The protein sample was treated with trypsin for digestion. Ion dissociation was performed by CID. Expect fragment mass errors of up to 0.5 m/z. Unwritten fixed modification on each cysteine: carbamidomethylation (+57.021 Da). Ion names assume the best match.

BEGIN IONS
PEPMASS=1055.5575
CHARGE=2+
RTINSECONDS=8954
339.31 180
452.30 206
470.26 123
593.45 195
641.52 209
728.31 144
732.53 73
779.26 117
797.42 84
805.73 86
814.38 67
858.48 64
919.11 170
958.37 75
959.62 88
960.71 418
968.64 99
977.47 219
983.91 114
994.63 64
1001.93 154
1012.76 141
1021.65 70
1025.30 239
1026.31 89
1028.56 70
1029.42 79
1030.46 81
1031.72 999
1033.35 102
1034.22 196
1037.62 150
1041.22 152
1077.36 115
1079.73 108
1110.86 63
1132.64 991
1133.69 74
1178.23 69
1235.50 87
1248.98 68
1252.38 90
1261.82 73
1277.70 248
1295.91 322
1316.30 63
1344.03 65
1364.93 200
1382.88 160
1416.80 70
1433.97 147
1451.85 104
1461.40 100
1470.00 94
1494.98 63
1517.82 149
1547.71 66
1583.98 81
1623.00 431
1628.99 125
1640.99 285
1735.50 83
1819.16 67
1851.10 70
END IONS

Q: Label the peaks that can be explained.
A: 593.45 (y5), 805.73 (y7 +LV), 1031.72 (y9 +PE), 1132.64 (y10 +T), 1295.91 (y11 +Y), 1382.88 (y12 +S), 1470.00 (y13 +S), 1583.98 (y15 +GG), 1640.99 (y16 +G), 641.52 (b7), 1079.73 (b11), 1517.82 (b15), 1851.10 (b18 +EGF), 1364.93 (y12-H2O), 1451.85 (y13-H2O), 919.11 (y18-H2O^2+), 968.64 (y19-H2O^2+), 339.31 (b3-H2O), 452.30 (b4-H2O), 797.42 (b9-H2O), 960.71 (b10-H2O), 1628.99 (b16-H2O), 1133.69 (y10 isotope)

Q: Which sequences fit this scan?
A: (+43.01)-IVTIGGGSSYTPELVEGFIK - 90%

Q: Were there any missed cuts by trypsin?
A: No.